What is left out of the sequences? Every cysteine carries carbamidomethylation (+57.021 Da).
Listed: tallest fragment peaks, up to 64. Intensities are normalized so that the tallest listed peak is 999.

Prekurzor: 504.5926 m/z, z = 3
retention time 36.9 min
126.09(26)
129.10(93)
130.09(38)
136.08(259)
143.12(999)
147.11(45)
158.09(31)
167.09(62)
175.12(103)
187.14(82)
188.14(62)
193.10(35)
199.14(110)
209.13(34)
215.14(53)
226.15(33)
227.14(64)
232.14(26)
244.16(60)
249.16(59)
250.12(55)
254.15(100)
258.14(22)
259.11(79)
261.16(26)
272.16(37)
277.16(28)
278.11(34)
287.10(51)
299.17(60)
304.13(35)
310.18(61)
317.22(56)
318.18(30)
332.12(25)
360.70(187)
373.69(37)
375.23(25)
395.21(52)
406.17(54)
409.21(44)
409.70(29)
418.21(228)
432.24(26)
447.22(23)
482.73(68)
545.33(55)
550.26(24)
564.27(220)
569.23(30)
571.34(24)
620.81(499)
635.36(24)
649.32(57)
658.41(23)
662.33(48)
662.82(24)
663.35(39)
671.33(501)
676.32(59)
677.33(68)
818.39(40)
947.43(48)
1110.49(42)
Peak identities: none
Best hit: none found

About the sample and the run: The sample originates from Homo sapiens. Sample conditions: material: lens fiber cells; extract: urea-insoluble fraction; lens region: outer nucleus. Proteins were subjected to digestion with trypsin. The instrument was Q Exactive, and the fragmentation method was HCD.